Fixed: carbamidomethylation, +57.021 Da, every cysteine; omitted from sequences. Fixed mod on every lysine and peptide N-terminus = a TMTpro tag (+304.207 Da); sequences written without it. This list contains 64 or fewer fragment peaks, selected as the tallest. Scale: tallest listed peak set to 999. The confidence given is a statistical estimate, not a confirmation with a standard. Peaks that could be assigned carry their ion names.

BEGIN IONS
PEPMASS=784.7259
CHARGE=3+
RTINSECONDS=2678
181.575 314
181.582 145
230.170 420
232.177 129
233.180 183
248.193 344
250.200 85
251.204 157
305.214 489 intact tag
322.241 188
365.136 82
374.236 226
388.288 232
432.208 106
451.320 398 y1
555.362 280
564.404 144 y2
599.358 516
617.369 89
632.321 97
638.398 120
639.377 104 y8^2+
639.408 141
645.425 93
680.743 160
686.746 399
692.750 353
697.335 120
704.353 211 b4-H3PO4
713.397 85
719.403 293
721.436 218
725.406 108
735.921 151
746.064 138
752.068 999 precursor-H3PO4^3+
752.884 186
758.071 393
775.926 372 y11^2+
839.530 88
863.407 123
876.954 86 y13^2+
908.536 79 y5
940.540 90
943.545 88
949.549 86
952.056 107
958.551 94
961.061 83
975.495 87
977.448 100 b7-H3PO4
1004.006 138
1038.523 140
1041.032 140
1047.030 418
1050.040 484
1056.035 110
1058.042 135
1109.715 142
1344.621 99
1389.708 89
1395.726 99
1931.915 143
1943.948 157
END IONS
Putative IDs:
#1 S[Phospho]QSDSGEVNRNTELK | 85%
Modifications: phosphorylation on S1; Calculated mass: 2351.1615 Da; Bond coverage: 6 of 14; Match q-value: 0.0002; Protein match: Lysine-specific demethylase 5A (Kdm5a, Q3UXZ9); Protein positions: 223-237; Taxon: Mus musculus; Observed mass: 2351.156 Da

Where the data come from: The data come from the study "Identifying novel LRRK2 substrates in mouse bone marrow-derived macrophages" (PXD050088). The sample derives from Mus musculus. Conditions of this sample: material: bone marrow-derived macrophages. Peptides were generated by digestion with trypsin. Fragment spectra were generated by HCD and measured on Orbitrap Eclipse.